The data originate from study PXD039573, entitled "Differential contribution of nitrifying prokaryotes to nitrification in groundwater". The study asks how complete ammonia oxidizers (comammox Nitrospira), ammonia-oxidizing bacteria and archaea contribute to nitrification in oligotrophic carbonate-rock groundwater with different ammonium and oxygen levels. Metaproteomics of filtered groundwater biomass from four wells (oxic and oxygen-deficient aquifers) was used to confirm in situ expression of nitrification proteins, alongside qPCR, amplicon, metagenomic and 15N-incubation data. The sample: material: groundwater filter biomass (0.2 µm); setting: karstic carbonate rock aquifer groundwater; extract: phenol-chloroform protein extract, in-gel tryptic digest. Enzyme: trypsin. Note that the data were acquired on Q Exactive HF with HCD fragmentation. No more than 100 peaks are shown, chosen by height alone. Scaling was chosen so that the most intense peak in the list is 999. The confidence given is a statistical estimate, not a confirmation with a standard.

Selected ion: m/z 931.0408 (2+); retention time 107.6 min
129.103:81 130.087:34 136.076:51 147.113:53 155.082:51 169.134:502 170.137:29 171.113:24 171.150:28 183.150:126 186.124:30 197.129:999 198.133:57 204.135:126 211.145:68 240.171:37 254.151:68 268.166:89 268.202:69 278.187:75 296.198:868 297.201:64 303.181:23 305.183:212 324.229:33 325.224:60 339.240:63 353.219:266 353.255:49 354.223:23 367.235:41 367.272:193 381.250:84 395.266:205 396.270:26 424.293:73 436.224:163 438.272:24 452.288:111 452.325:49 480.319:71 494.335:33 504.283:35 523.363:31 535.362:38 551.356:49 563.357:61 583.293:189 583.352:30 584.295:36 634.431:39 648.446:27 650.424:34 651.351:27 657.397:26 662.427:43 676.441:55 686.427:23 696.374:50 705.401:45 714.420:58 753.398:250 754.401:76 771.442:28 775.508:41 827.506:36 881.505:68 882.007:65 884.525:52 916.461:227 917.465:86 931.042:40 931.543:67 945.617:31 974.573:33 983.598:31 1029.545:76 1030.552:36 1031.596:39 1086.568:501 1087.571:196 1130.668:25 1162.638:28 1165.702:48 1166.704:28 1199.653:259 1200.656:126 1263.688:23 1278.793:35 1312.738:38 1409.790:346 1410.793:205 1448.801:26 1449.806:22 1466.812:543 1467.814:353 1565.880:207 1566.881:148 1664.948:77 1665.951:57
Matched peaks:
129.10: y1-H2O
130.09: y1-NH3
136.08: Y immonium
147.11: y1
155.08: internal-GP
169.13: a2
170.14: a2 iso1
171.11: internal-LG
183.15: internal-PI-CO
186.12: y2-H2O
197.13: b2
198.13: b2 iso1
204.14: y2
211.15: internal-PI
254.15: internal-VGP
268.17: internal-GPI
268.20: a3
278.19: b3-H2O
296.20: b3
297.20: b3 iso1
305.18: y3
324.23: internal-PIL
353.22: internal-PVVG
354.22: internal-PVVG iso1
367.24: internal-VGPI
367.27: a4
381.25: internal-GPIL
395.27: b4
396.27: b4 iso1
424.29: a5
436.22: y4
452.29: b5
494.34: internal-PILGL
563.36: internal-PVVGPI
583.29: y5
584.30: y5 iso1
634.43: a7
657.40: internal-PILGLY
662.43: b7
696.37: y6
705.40: y13²⁺
753.40: y7
754.40: y7 iso1
775.51: b8
881.51: y17²⁺
882.01: y17²⁺ iso1
916.46: y8
917.47: y8 iso1
931.04: p²⁺
931.54: p²⁺ iso1
945.62: b10
1029.55: y9
1030.55: y9 iso1
1086.57: y10
1087.57: y10 iso1
1165.70: b12
1166.70: b12 iso1
1199.65: y11
1200.66: y11 iso1
1278.79: b13
1312.74: y12
1409.79: y13
1410.79: y13 iso1
1448.80: y14-H2O
1449.81: y14-H2O iso1
1466.81: y14
1467.81: y14 iso1
1565.88: y15
1566.88: y15 iso1
1664.95: y16
1665.95: y16 iso1
Ranking:
  VPVVGPILGLYGLFMTGK	99%
Mods: none; Neutral mass: 1860.067 Da; Order not shown by the fragments: none